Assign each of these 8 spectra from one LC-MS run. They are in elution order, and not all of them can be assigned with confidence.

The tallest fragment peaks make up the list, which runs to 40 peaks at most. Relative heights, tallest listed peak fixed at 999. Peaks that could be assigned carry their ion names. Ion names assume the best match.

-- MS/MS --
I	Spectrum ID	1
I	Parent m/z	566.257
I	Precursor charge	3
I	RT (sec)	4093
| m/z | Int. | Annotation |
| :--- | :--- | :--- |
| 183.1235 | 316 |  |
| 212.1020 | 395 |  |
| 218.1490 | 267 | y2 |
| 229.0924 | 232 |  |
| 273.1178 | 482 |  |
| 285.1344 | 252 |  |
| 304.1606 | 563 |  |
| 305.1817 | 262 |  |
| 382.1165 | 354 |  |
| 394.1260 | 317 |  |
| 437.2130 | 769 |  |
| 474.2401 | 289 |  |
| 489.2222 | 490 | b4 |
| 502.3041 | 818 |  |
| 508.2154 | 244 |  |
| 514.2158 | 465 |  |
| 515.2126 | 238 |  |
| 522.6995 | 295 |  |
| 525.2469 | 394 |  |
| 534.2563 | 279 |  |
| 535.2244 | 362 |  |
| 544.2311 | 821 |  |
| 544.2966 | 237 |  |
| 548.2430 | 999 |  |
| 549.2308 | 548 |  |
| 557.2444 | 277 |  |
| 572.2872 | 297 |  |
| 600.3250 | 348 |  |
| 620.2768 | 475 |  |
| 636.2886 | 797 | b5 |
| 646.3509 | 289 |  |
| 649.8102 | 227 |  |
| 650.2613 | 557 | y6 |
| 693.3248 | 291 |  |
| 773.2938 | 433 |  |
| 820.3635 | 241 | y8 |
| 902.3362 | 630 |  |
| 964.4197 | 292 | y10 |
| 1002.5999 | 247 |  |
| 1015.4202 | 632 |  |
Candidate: RM(+15.99)QGFPGSGISDDDAK [90%]
Mods: oxidation on M2; Theoretical neutral mass: 1695.7522 Da; Bonds covered: 6 of 15

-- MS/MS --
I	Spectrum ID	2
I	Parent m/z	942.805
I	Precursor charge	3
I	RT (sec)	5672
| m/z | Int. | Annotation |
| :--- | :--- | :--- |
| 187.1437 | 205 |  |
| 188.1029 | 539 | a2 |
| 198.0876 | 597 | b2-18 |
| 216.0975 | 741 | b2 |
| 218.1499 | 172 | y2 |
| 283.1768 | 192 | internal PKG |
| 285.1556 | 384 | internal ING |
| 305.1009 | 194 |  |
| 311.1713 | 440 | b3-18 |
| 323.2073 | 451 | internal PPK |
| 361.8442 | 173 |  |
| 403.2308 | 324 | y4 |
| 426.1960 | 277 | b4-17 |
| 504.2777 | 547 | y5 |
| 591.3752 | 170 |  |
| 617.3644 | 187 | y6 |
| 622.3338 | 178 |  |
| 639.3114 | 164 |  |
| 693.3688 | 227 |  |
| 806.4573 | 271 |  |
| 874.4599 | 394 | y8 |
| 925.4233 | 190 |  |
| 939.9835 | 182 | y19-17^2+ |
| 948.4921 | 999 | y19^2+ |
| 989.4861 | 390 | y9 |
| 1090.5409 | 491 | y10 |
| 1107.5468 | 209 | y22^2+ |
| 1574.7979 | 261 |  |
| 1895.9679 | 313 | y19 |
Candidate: NTINGLNGM(+15.99)PPKGGNAALTDEQLTNAAK [90%]
Mods: oxidation on M9; Theoretical neutral mass: 2825.3978 Da; Bonds covered: 10 of 27

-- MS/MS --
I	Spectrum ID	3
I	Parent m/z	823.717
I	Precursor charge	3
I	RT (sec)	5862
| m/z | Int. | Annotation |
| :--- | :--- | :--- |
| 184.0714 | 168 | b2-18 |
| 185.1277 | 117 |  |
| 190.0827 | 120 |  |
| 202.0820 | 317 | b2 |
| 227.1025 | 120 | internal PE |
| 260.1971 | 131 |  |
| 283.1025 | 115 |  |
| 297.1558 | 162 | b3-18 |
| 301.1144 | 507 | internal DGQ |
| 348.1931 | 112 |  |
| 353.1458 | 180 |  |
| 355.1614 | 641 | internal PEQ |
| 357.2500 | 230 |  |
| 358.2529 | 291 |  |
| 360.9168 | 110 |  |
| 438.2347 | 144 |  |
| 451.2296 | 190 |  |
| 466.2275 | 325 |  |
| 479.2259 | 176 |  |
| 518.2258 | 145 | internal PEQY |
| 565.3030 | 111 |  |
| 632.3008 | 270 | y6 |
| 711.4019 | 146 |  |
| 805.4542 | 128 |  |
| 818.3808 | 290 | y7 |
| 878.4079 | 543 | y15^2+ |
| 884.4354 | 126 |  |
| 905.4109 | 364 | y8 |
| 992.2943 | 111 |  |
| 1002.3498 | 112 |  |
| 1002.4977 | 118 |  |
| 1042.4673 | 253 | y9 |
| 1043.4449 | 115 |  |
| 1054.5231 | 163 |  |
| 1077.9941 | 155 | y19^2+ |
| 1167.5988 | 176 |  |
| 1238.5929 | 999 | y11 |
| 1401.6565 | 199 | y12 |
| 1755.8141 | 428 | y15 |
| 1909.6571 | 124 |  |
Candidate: NSIDGQVPEQYPVHSWGPESSR [90%]
Mods: none; Theoretical neutral mass: 2468.1357 Da; Bonds covered: 9 of 21

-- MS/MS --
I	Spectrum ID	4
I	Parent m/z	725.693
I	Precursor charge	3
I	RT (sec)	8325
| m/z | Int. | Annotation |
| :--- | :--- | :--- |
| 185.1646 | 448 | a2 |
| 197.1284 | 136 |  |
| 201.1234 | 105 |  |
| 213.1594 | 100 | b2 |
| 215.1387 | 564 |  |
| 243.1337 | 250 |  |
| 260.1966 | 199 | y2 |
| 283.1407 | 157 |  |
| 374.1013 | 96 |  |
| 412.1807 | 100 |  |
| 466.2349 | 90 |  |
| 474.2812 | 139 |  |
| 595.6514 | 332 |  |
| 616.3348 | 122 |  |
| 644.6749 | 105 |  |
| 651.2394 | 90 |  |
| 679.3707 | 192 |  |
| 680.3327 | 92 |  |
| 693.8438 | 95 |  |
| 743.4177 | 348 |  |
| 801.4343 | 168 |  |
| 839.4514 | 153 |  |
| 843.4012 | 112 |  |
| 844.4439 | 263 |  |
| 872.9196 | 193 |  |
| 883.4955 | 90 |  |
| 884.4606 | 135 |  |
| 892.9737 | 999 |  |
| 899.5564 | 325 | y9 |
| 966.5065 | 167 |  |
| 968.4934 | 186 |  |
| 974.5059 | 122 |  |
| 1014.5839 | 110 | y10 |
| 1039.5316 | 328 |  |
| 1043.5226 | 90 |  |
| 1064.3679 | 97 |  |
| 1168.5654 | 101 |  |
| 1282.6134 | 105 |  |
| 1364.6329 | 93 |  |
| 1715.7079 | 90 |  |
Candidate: VIEM(+15.99)DADFSHDPASIASLIK [60%] / other [40%]

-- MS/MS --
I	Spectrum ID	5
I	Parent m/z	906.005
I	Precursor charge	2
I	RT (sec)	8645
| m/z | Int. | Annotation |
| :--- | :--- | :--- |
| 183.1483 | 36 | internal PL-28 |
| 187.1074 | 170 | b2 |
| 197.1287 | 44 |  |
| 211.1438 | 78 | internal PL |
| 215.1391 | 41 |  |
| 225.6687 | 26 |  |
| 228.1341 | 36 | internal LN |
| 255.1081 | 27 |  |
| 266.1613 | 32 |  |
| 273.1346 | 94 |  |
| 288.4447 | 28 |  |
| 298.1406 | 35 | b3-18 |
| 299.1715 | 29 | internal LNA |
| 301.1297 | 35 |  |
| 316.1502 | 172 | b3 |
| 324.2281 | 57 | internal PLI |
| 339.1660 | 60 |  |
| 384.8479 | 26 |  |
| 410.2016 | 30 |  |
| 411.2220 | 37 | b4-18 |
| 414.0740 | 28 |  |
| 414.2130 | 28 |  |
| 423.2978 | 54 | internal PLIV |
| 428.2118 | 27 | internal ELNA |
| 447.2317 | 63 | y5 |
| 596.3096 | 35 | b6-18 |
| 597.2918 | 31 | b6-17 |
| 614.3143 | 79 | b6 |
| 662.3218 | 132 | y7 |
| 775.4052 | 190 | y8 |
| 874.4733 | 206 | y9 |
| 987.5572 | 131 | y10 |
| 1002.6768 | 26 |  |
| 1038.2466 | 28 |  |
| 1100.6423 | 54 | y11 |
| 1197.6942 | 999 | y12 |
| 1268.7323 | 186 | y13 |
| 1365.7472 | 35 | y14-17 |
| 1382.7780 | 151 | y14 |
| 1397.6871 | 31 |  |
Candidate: SVELNAPLIVISQSGGAR [99%]
Mods: none; Theoretical neutral mass: 1809.9949 Da; Bonds covered: 11 of 17

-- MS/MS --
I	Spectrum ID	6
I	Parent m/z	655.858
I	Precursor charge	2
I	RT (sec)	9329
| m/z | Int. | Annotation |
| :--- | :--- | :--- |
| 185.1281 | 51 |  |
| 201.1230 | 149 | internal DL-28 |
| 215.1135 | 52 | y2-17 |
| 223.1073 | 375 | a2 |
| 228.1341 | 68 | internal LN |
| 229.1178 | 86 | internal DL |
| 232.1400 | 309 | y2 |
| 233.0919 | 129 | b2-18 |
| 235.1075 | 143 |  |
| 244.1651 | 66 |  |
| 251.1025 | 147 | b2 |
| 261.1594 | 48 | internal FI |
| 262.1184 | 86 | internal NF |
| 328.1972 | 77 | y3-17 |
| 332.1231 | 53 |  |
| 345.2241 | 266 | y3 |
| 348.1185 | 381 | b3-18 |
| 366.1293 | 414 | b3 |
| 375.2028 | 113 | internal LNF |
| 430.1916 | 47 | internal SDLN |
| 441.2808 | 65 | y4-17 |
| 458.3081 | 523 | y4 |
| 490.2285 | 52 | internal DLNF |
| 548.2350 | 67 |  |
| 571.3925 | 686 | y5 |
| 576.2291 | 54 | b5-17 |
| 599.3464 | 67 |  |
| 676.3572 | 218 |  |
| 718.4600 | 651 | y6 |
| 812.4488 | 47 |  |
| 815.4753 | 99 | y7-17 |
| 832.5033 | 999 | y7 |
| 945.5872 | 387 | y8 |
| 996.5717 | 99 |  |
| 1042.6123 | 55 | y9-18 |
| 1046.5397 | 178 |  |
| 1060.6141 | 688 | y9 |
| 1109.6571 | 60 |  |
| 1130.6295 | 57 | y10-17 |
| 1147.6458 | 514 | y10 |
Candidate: YSDLNFILLGR [99%]
Mods: none; Theoretical neutral mass: 1309.7030 Da; Bonds covered: 9 of 10

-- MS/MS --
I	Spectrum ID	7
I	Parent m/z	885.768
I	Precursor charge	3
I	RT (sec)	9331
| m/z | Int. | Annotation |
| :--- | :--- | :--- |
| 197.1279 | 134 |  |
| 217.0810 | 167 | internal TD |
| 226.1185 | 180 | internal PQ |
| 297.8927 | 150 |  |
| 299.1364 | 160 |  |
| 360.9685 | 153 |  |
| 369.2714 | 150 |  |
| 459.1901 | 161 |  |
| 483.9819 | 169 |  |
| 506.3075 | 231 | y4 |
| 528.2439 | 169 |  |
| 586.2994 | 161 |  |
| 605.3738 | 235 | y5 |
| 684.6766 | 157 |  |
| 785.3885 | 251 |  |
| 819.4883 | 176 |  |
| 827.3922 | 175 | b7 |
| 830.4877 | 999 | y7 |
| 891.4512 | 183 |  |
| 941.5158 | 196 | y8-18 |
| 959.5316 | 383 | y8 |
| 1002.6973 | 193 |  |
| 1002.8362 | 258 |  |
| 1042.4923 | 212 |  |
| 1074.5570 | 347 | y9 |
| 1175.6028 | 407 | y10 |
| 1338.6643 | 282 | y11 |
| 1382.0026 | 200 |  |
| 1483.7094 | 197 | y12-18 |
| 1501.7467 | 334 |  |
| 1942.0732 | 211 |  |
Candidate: ELNNENIDVIYYTDEPQVFIAR [90%]
Mods: none; Theoretical neutral mass: 2654.2864 Da; Bonds covered: 8 of 21

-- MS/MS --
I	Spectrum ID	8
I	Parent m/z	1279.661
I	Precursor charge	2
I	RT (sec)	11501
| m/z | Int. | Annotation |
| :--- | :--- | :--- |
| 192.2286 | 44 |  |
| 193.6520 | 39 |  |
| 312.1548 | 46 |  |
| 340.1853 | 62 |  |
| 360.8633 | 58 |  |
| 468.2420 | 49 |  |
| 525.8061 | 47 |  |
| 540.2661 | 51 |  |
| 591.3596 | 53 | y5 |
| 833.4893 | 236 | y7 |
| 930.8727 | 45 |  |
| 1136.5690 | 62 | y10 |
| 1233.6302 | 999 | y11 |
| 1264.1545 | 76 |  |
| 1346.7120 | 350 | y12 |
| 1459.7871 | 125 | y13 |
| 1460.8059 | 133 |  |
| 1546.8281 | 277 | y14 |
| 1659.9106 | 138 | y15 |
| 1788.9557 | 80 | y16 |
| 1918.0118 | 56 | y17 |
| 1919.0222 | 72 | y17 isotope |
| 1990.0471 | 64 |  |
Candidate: GLDGVQAEELSILPGMDEIFGLVR [90%]
Mods: none; Theoretical neutral mass: 2557.3098 Da; Bonds covered: 10 of 23

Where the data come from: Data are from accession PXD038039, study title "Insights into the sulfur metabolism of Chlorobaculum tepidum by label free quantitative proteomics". The sample was taken from Chlorobaculum tepidum TLS. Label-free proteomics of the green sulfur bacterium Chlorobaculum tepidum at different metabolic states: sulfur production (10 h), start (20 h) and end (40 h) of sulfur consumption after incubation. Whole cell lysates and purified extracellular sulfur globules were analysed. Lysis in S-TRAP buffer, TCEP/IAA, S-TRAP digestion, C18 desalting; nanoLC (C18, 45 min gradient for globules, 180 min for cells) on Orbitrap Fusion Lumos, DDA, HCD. Experimental condition: material: whole cell lysate; time: 40 hours post incubation. Digestion was done with trypsin. Fragmentation: HCD.